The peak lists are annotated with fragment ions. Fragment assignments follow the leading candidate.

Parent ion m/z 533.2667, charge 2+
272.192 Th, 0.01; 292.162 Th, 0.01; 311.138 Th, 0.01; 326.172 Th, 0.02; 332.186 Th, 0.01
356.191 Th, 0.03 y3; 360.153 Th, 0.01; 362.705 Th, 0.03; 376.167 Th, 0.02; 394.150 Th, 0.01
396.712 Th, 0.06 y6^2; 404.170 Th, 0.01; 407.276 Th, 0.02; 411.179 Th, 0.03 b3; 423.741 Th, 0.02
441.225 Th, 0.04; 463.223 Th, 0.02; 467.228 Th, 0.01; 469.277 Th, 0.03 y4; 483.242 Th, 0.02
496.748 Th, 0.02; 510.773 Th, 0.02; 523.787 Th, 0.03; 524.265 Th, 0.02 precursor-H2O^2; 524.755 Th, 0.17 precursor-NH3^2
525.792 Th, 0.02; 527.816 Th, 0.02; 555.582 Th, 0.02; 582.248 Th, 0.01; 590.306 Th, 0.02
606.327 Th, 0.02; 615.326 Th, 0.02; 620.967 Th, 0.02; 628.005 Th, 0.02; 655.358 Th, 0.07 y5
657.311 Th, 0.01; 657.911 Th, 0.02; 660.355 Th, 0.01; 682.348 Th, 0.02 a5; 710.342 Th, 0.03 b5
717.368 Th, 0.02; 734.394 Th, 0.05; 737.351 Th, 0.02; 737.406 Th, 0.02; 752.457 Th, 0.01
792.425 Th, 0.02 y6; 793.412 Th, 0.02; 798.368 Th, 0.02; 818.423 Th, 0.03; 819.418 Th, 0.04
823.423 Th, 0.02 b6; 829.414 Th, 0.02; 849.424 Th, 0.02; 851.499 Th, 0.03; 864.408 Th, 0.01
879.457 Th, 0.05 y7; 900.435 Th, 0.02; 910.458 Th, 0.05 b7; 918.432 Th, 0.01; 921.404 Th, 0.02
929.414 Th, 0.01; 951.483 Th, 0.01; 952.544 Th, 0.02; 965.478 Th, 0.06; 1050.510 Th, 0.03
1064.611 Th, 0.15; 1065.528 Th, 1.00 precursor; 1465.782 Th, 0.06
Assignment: WSHWILSH, probability 99%
Modifications: none | Precursor error: -0.3 ppm | Matched intensity: 56% | Cleavages seen: 7 of 7 | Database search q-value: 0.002 | From protein: Argininosuccinate lyase (Asl, Q91YI0) | Protein's organism: Mus musculus | Residues whose order the peaks leave open: none

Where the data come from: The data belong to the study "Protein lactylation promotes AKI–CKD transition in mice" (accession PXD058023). The sample comes from Mus musculus. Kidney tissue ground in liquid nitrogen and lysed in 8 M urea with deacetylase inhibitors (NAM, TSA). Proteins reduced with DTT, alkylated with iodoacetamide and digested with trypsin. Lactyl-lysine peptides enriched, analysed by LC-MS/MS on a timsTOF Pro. Experimental condition: material: kidney. The protein sample was treated with trypsin for digestion. Instrument: timsTOF Pro. Fragment peaks have been charge-reduced to 1+ wherever their charge could be determined.